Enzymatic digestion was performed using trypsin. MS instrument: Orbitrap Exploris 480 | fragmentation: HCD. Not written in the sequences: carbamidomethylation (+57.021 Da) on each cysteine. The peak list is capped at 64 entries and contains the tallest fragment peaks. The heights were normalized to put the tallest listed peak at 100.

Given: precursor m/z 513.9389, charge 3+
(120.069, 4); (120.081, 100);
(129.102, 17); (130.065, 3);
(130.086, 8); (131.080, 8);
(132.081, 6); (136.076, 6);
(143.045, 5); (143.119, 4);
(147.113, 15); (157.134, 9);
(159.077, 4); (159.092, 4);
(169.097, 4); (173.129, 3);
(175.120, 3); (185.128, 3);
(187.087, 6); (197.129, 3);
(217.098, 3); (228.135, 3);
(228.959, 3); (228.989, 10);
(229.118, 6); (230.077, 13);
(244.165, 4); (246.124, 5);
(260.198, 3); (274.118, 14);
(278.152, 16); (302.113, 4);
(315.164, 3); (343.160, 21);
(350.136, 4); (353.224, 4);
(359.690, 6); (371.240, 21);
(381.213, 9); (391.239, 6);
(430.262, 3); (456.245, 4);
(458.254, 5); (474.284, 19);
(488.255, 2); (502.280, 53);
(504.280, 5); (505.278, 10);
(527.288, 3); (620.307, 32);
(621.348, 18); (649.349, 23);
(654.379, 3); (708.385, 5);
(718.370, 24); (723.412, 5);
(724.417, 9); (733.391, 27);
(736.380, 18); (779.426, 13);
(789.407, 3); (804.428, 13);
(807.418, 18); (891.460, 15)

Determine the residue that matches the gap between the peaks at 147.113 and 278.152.
The residue matching the gap of 131.039 is methionine (M), residue mass 131.040.

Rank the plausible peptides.
* RLTMFSAIDNLMK: very strong, 99%

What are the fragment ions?
- 120.08: F immonium
- 129.10: y1-H2O
- 130.09: y1-NH3
- 131.08: internal SA-CO
- 147.11: y1
- 157.13: internal AI-CO
- 159.08: internal SA
- 185.13: internal AI
- 228.14: internal NL
- 229.12: internal ID
- 230.08: internal DN
- 278.15: y2
- 343.16: internal IDN
- 359.69: b6-H2O²⁺
- 371.24: b3
- 391.24: y3
- 456.25: internal IDNL
- 474.28: a4
- 488.26: y4-NH3
- 502.28: b4
- 505.28: y4
- 620.31: y5
- 649.35: b5
- 708.39: a6
- 718.37: b6-H2O
- 733.39: y6
- 736.38: b6
- 779.43: a7
- 789.41: b7-H2O
- 804.43: y7
- 807.42: b7
- 891.46: y8

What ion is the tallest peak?
m/z: 120.081 | Ion: F immonium | Description: the immonium ion of phenylalanine

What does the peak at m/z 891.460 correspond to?
m/z 891.460 = y8; the last 8 residues (SAIDNLMK), charge 1+.

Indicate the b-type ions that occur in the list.
b3, b4, b5, b6 and b7.